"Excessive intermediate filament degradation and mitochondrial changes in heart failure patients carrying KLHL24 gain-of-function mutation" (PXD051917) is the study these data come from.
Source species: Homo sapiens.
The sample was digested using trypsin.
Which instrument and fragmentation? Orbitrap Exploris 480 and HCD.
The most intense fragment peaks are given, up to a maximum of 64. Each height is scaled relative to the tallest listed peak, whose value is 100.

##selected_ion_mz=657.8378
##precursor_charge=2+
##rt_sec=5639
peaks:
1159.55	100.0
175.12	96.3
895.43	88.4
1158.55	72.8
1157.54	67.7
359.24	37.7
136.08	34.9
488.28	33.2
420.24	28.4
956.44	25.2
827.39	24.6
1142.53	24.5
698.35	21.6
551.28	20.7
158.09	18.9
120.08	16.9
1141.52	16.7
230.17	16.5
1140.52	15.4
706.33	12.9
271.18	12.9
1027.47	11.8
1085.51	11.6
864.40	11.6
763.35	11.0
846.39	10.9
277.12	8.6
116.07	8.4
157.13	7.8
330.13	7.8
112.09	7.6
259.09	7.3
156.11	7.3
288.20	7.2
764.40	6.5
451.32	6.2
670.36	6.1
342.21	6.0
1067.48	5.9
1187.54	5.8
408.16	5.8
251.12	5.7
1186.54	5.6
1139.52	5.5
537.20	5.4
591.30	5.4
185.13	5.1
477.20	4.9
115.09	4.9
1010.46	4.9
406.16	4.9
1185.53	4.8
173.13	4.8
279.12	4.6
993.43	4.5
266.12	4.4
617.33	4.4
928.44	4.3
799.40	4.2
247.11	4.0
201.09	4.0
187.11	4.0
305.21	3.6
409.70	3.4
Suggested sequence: [TMTpro]-DMFEEALR
Estimated probability: 99%
Elemental formula: C51[13C]7H92N12[15N]2O18S; Intensity explained: 53%; Bond coverage: 7 of 7; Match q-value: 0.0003; Order taken from the database: none
Labelled peaks:
R-NH3 immonium 112.09
F immonium 120.08
AL-CO internal 157.13
y1-NH3 158.09
y1 175.12
AL internal 185.13
EA internal 201.09
MF-CO internal 251.12
EE internal 259.09
y2-NH3 271.18
FE internal 277.12
MF internal 279.12
y2 288.20
cleaved tag 305.21
EEA internal 330.13
y3-NH3 342.21
y3 359.24
FEE internal 406.16
MFE internal 408.16
b1 420.24
FEEA internal 477.20
y4 488.28
MFEE internal 537.20
b2 551.28
y5 617.33
a3 670.36
b3 698.35
y6 764.40
a4 799.40
b4 827.39
y7 895.43
a5 928.44
b5 956.44
b6 1027.47